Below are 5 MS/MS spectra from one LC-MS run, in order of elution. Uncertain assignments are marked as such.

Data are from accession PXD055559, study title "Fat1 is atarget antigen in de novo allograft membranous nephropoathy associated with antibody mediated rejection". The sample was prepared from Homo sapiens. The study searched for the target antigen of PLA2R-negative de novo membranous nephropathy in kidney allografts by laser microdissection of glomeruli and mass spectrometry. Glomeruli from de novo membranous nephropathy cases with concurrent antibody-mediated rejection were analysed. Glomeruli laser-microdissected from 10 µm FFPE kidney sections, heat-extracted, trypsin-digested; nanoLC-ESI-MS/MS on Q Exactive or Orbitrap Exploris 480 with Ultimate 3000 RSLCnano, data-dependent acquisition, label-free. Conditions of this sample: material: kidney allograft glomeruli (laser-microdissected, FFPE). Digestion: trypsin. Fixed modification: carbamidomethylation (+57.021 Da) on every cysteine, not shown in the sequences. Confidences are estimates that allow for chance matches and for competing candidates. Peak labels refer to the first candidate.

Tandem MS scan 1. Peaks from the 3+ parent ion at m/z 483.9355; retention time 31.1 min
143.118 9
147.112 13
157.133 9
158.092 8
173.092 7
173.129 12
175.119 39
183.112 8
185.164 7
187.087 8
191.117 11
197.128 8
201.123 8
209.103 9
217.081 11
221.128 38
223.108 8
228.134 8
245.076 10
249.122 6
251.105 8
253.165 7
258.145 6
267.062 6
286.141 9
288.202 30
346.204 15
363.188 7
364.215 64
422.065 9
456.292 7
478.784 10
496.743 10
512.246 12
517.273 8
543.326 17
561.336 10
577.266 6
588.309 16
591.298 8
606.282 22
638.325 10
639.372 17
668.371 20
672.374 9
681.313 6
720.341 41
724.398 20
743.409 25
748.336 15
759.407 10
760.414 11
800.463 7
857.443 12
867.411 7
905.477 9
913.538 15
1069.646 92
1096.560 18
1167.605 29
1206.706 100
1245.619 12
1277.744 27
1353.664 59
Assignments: y1 +R (175.119); y7 (800.463); y8++ +R (478.784); y9 +L (1069.646); y10 +H (1206.706); y11 +A (1277.744); y11++ (639.372); y1-NH3 (158.092)
Peptide candidates:
1. GDAHLRPTSLVQR | 99%
Modifications: none
Precursor mass error: -0.1 ppm
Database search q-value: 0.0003
Protein's organism: Homo sapiens
Looks chimeric with: VGEAWQERPGAPR [z=3] - b3 (286.141); y9 (1096.560); y10 (1167.605); y12 (1353.664)

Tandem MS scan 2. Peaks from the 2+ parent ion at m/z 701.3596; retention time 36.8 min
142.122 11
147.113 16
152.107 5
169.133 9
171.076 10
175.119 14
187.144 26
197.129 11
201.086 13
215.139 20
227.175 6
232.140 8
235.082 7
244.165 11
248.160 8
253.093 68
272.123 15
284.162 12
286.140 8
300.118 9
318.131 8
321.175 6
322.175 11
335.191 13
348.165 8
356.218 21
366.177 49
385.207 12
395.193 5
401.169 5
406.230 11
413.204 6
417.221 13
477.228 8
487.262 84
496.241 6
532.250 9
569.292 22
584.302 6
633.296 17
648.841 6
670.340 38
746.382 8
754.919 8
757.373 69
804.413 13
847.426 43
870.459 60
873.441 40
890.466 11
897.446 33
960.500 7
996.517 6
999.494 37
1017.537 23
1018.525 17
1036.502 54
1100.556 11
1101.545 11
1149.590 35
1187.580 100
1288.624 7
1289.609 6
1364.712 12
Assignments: nothing assigned
Peptide candidates: unidentified

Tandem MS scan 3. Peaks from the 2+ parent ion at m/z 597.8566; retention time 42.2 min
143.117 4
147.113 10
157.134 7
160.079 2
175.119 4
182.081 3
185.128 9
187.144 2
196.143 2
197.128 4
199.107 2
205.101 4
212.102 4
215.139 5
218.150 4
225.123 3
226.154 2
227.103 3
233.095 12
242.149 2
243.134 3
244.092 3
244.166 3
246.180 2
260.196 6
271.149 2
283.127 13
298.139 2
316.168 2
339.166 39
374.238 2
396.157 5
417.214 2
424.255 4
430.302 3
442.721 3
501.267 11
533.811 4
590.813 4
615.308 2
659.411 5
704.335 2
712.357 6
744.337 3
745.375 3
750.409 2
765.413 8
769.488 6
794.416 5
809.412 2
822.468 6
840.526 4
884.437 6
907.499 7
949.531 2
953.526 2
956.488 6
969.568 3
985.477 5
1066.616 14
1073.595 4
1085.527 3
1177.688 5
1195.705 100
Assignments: nothing assigned
Peptide candidates: unidentified

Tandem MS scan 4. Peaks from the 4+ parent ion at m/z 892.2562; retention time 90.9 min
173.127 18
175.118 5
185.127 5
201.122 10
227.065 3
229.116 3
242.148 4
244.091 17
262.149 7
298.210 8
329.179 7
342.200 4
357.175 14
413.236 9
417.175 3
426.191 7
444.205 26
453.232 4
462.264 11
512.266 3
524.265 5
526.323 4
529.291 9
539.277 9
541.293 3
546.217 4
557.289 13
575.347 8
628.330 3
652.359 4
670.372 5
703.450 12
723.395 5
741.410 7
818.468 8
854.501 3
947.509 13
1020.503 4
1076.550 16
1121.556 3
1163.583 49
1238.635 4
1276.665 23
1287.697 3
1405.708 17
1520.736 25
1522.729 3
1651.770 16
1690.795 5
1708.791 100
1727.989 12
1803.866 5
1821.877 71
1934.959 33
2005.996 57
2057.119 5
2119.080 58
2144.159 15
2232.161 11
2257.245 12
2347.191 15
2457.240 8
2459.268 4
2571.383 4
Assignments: y1 +R (175.118); y16 (1727.989); y19 +SLE (2057.119); y20 +S (2144.159); y21 +L (2257.245); b4-NH3 (453.232)
Peptide candidates:
1. VLQEGLLQLDSILSSLEPLHRPIESPGGSVLLR | 30%
2. other | 70%

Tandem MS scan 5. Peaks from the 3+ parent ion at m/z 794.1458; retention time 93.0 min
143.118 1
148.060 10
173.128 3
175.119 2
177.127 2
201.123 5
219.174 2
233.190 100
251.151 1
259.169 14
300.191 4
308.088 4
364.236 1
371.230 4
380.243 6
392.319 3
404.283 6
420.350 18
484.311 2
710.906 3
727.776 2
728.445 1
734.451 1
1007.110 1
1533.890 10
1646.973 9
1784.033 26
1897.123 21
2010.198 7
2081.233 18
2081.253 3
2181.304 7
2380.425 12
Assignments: y1 +R (175.119); y12++ (710.906); y13 +L (1533.890); y14 +L (1646.973); y15 +H (1784.033); y16 +L (1897.123); y17 +I (2010.198); y18 +A (2081.233); b2 +SL (201.123); b3 +V (300.191); b4 +A (371.230); b5 +I (484.311); b7 +LH (734.451); a2 (173.128); parent (2380.425); internal ILH (364.236)
Peptide candidates:
1. SLVAILHLLVALSQYFRAPIR | 90%
Modifications: none
Precursor mass error: +0.0 ppm
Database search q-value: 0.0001
Protein's organism: Homo sapiens